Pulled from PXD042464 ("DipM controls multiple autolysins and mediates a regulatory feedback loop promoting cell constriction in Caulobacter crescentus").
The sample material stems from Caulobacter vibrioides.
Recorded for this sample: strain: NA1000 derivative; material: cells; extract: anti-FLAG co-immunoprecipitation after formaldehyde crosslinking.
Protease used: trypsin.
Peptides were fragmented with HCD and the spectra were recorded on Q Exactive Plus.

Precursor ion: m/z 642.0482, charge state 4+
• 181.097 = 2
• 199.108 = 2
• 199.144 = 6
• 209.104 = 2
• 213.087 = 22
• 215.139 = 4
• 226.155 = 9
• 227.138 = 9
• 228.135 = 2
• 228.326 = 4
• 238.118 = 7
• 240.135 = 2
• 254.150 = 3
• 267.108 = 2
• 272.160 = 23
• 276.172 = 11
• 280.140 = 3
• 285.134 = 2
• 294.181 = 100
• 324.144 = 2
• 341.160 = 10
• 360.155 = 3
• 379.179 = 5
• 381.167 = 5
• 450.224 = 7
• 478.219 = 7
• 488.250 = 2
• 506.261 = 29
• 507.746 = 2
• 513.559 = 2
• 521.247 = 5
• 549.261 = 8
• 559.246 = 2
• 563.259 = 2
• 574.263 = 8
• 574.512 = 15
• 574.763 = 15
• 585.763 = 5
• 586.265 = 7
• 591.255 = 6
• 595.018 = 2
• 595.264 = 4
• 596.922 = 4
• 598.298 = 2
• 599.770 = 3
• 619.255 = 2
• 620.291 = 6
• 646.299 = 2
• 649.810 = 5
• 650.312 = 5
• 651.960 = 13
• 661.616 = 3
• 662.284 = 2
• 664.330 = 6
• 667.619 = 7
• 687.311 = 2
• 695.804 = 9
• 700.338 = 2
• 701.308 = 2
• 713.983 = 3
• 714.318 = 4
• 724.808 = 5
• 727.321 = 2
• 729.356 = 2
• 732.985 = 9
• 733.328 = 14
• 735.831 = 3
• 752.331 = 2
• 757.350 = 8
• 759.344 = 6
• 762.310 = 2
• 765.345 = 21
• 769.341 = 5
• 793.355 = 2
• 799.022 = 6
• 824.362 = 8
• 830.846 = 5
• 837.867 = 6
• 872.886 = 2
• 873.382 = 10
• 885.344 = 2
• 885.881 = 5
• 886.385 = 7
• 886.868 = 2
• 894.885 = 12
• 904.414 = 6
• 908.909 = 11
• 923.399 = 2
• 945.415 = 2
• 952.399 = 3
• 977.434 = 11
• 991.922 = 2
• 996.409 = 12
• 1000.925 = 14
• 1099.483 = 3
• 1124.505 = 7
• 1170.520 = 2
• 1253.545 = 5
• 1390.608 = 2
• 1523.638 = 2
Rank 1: GLTPGWHAAHFHEKGDC(cam)GTPDFK
Probability: 99%
Formula: C115H161N33O33S; Monoisotopic mass: 2564.1655 Da; Error: -0.7 ppm; Cleavages seen: 16 of 22; Protein match: Superoxide dismutase [Cu-Zn] (sodC, P20379); Position in protein: 59-81; Precursor neutral mass: 2564.164 Da
Fragment matches: 294.181 y2 | 506.261 y4 | 272.160 b3 | 213.087 internal PD | 765.345 y20(3+) | 574.763 y20(4+) iso2 | 574.512 y20(4+) iso1 | 651.960 y17(3+) | 996.409 y9 | 908.909 y16(2+) | 977.434 y17(2+) | 276.172 y2-H2O | 873.382 y15(2+) | 341.160 internal PGW | 695.804 y12(2+) | 574.263 y20(4+) | 824.362 y7 | 478.219 internal PGWH | 1124.505 y10 | 664.330 y6 | 620.291 internal PGWHAA | 799.022 y21(3+) | 837.867 y14(2+) | 769.341 y13(2+) | 1253.545 y11 | 381.167 internal GWH | 215.139 internal LT | 714.318 y18(3+) iso1 | 280.140 internal HAA | 360.155 internal PDF | 713.983 y18(3+) | 254.150 b3-H2O | 324.144 internal WH | 488.250 y4-H2O | 285.134 internal HF | 199.108 internal TP | 209.104 internal HA | 1390.608 y12 | 181.097 internal TP-H2O | 687.311 b19(3+) | 267.108 internal HE